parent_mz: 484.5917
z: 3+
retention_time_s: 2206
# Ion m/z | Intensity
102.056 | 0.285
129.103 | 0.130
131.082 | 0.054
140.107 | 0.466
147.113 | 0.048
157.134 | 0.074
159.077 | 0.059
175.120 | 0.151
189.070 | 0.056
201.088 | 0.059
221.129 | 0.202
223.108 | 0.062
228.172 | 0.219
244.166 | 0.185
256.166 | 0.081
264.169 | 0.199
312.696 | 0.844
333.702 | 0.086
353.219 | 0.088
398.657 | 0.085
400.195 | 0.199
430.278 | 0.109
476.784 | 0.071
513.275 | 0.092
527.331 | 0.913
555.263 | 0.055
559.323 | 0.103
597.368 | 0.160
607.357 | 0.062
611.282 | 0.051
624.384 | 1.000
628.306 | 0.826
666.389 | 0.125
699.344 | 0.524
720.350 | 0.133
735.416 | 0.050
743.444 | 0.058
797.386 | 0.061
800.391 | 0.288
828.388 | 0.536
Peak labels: 175.120 is y1 +R, 430.278 is y3 +AK[Propionyl], 527.331 is y4 +P, 264.169 is y4^2+, 624.384 is y5 +P, 312.696 is y5^2+, 400.195 is b3 +RNE, 513.275 is b4 +I, 628.306 is b5 +D, 699.344 is b6 +A, 828.388 is b7 +E, 607.357 is y5-NH3, 735.416 is y6-H2O, 611.282 is b5-NH3, 800.391 is a7, 201.088 is int. AE, 228.172 is int. AK[Propionyl]-CO, 256.166 is int. AK[Propionyl], 353.219 is int. PAK[Propionyl], 102.056 is imm. E
Hits: {"RNEIDAEPPAK[Propionyl]R": "90%"}
PTMs: propionylation on K11
Molecular formula: C61H102N20O21
Calculated mass: 1450.7528 Da
Explained intensity: 74%
Cleavages seen: 8 of 11
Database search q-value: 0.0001
From protein: Ribosome biogenesis protein BRX1 homolog (BRIX1, Q8TDN6)
Protein positions: 21-32
Residues whose order the peaks leave open: R1-E3, A10-K11

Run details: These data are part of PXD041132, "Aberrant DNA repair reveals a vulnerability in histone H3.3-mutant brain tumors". The sample derives from Homo sapiens. Sample details: strain: U2OS; material: cells (histone gel bands from total extract). For digestion, trypsin was used. Which instrument and fragmentation? Q Exactive HF and HCD.